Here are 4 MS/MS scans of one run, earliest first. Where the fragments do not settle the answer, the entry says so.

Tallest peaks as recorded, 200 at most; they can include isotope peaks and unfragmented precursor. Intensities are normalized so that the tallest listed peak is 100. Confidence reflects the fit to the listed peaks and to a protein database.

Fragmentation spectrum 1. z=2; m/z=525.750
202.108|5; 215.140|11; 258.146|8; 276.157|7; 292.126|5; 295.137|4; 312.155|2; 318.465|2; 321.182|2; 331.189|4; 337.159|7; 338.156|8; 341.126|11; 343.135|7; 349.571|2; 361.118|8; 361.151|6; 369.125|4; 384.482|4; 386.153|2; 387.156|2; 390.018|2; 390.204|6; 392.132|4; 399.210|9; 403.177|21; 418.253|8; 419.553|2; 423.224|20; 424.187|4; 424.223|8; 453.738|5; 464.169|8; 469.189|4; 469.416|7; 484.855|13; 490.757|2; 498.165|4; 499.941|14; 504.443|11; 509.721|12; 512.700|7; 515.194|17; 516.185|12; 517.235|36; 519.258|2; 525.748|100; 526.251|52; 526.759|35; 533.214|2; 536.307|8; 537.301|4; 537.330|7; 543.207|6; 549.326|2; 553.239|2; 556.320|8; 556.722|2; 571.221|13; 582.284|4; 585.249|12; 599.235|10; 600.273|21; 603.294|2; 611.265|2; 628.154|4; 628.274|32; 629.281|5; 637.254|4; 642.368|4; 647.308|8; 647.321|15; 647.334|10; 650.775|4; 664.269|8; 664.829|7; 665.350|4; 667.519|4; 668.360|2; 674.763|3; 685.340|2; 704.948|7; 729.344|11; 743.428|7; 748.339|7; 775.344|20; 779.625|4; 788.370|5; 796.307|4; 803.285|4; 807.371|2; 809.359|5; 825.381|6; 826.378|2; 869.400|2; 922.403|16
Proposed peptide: KN(-nh3)C(cam)ELFEK, probability 75%
Observed mass: 1049.485 Da
Peak annotations: 258.15 -> y2-H2O, 276.16 -> y2, 369.13 -> b3-NH3, 386.15 -> b3, 390.20 -> internal ELF, 423.22 -> y3, 498.17 -> b4-NH3, 515.19 -> b4, 517.24 -> parent-NH3++, 525.75 -> parent++, 526.25 -> parent++ M+1, 536.31 -> y4, 628.27 -> b5, 629.28 -> b5 M+1, 647.33 -> y5-H2O, 665.35 -> y5, 775.34 -> b6, 807.37 -> y6-H2O, 825.38 -> y6, 826.38 -> y6 M+1, 922.40 -> y7

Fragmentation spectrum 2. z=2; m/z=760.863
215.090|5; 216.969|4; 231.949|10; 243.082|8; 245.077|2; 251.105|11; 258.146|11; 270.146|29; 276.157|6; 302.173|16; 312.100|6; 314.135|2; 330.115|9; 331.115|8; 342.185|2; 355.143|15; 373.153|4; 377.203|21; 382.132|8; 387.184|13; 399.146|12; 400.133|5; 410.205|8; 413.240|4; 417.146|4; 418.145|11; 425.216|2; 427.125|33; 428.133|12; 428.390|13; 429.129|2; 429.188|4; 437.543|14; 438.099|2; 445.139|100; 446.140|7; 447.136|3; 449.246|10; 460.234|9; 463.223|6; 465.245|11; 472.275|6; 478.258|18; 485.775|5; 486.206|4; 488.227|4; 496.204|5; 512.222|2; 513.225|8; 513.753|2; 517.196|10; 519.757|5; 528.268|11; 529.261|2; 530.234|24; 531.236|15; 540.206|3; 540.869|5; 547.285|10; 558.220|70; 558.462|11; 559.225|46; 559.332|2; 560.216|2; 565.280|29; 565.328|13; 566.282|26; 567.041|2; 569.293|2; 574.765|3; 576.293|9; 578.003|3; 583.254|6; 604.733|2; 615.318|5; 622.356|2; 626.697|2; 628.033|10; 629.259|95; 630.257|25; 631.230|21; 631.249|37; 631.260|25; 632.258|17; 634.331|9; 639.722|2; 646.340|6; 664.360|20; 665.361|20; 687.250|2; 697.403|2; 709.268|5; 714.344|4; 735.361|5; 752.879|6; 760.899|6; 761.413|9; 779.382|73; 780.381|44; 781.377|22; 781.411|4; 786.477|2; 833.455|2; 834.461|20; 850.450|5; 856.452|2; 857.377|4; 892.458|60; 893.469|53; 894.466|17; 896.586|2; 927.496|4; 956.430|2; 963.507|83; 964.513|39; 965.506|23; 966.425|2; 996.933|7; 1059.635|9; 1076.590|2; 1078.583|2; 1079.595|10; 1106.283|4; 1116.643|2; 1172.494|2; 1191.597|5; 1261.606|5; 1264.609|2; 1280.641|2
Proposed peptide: C(pyrocam)VSDLALDVSTTEK, probability 75%
Observed mass: 1519.711 Da
Peak annotations: 215.09 -> a2, 243.08 -> b2, 258.15 -> y2-H2O, 276.16 -> y2, 312.10 -> b3-H2O, 330.12 -> b3, 377.20 -> y3, 413.24 -> internal DLAL, 417.15 -> a4, 427.13 -> b4-H2O, 445.14 -> b4, 446.14 -> b4 M+1, 460.23 -> y4-H2O, 478.26 -> y4, 540.21 -> b5-H2O, 558.22 -> b5, 559.23 -> b5 M+1, 565.28 -> y5, 629.26 -> b6, 630.26 -> b6 M+1, 646.34 -> y6-H2O, 664.36 -> y6, 779.38 -> y7, 780.38 -> y7 M+1, 857.38 -> b8, 892.46 -> y8, 893.47 -> y8 M+1, 894.47 -> y8 M+2, 956.43 -> b9, 963.51 -> y9, 964.51 -> y9 M+1, 1076.59 -> y10, 1191.60 -> y11, 1261.61 -> y12-NH3

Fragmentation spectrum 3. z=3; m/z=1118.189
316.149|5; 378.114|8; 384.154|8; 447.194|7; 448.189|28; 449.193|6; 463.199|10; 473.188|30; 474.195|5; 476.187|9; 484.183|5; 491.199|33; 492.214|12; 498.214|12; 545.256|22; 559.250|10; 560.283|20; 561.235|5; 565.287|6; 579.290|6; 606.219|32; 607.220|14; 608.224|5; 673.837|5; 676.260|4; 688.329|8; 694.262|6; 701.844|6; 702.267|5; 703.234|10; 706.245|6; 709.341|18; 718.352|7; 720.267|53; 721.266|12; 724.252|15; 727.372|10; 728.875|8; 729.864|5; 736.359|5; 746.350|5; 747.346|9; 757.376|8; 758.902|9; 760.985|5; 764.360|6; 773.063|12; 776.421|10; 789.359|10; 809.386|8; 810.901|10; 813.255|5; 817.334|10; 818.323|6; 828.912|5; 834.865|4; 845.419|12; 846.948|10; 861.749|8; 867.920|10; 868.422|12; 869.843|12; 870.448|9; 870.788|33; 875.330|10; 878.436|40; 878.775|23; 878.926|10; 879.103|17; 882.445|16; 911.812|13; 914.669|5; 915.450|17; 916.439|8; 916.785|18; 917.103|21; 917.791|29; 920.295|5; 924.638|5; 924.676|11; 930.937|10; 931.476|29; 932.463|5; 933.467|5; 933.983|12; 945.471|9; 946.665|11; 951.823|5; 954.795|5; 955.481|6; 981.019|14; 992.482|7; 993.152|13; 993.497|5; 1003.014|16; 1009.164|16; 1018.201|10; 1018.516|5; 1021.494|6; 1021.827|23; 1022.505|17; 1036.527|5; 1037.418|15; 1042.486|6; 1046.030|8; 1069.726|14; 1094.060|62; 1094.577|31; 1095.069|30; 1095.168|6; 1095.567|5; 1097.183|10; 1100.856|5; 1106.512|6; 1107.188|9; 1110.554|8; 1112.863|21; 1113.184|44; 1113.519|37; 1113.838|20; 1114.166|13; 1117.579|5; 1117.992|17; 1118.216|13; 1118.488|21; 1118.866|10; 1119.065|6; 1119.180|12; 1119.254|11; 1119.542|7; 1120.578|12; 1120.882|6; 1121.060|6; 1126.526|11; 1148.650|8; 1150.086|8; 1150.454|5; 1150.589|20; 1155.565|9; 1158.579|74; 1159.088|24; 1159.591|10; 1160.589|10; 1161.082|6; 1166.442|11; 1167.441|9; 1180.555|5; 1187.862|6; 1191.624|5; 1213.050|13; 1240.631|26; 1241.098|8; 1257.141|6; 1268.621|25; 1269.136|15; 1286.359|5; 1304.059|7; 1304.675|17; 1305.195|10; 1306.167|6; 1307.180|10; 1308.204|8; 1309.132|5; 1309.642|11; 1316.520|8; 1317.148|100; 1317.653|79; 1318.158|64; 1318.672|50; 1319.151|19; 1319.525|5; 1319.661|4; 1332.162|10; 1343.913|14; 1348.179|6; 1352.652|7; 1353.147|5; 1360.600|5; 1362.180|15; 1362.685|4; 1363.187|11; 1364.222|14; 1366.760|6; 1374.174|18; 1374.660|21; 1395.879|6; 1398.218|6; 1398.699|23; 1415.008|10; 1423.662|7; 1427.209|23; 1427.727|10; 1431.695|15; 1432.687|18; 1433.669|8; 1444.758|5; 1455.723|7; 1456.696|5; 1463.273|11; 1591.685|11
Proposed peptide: C(pyrocam)FSIDNPGYEPEVVAVHPGGETVAVGGADGNVR, probability 40%
Observed mass: 3351.545 Da
Peak annotations: 316.15 -> internal SID, 378.11 -> b3, 384.15 -> internal DNPG, 463.20 -> a4, 473.19 -> b4-H2O, 474.20 -> b4-H2O M+1, 491.20 -> b4, 560.28 -> y5, 606.22 -> b5, 607.22 -> b5 M+1, 608.22 -> b5 M+2, 688.33 -> y7, 702.27 -> b6-H2O, 703.23 -> b6-NH3, 720.27 -> b6, 721.27 -> b6 M+1, 817.33 -> b7, 915.45 -> y10, 931.48 -> y20++, 981.02 -> y21++, 1021.49 -> y31+++, 1036.53 -> y22-H2O++, 1037.42 -> b9, 1094.06 -> y23++, 1150.09 -> y24-NH3++, 1150.59 -> y24-NH3++ M+1, 1158.58 -> y24++, 1159.09 -> y24++ M+1, 1159.59 -> y24++ M+2, 1166.44 -> b10, 1167.44 -> b10 M+1, 1268.62 -> y26++, 1317.15 -> y27++, 1317.65 -> y27++ M+1, 1318.16 -> y27++ M+2, 1374.17 -> y28++, 1431.70 -> y29++, 1455.72 -> y16

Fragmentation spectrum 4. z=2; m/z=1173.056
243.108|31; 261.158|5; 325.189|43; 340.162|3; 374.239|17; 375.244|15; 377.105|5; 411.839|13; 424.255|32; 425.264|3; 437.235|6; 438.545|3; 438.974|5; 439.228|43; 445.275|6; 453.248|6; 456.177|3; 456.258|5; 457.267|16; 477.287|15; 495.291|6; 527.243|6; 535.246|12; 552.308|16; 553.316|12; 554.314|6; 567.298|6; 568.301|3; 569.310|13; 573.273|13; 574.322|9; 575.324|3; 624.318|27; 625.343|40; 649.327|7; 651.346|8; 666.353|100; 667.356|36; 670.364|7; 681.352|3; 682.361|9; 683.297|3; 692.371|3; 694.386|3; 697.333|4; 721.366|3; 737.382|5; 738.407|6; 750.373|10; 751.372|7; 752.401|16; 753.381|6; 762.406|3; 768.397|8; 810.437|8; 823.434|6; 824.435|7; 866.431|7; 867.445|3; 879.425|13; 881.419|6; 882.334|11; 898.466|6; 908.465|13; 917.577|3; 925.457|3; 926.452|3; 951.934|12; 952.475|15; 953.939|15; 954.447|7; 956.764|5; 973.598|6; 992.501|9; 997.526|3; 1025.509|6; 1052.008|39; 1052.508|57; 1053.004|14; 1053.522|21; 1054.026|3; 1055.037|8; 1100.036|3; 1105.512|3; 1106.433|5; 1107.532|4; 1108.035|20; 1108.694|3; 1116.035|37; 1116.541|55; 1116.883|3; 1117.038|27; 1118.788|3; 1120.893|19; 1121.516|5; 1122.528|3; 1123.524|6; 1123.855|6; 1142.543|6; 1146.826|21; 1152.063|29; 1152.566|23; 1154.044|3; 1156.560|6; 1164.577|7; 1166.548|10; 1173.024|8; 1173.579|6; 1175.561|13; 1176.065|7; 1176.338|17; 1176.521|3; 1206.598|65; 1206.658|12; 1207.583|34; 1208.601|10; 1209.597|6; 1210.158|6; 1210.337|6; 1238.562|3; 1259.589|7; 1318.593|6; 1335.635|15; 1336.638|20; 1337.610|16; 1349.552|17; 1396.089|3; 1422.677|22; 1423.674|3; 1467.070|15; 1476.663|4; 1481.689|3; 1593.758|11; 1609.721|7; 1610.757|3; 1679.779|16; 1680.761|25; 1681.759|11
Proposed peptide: (carb)-AQPVQVAEGSEPDSFWEALGGK, probability 90%
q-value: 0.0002
Observed mass: 2344.097 Da
Peak annotations: 243.11 -> b2, 261.16 -> y3, 325.19 -> internal QPV, 340.16 -> b3, 374.24 -> y4, 424.26 -> internal PVQV, 439.23 -> b4, 445.28 -> y5, 453.25 -> internal QPVQ, 495.29 -> internal PVQVA, 567.30 -> b5, 568.30 -> b5 M+1, 574.32 -> y6, 575.32 -> y6 M+1, 649.33 -> b6-NH3, 666.35 -> b6, 667.36 -> b6 M+1, 737.38 -> b7, 866.43 -> b8, 881.42 -> y17-NH3++, 953.94 -> y18++, 954.45 -> y18++ M+1, 1052.01 -> y20++, 1052.51 -> y20++ M+1, 1053.00 -> y20++ M+2, 1107.53 -> y21-NH3++, 1116.04 -> y21++, 1116.54 -> y21++ M+1, 1117.04 -> y21++ M+2, 1121.52 -> b11-H2O, 1122.53 -> b11-H2O M+1, 1206.60 -> y11, 1318.59 -> y12-NH3, 1335.64 -> y12, 1336.64 -> y12 M+1, 1422.68 -> y13, 1423.67 -> y13 M+1, 1679.78 -> y16

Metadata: Species: Ovis aries. Proteomic profiling of biodegradable small-diameter tissue-engineered vascular grafts explanted from the sheep carotid artery after long-term implantation, to find molecular signatures of graft remodelling or failure. Grafts are compared with intact contralateral carotid arteries from the same animals. The proteins had been digested by trypsin. MS used: timsTOF Pro.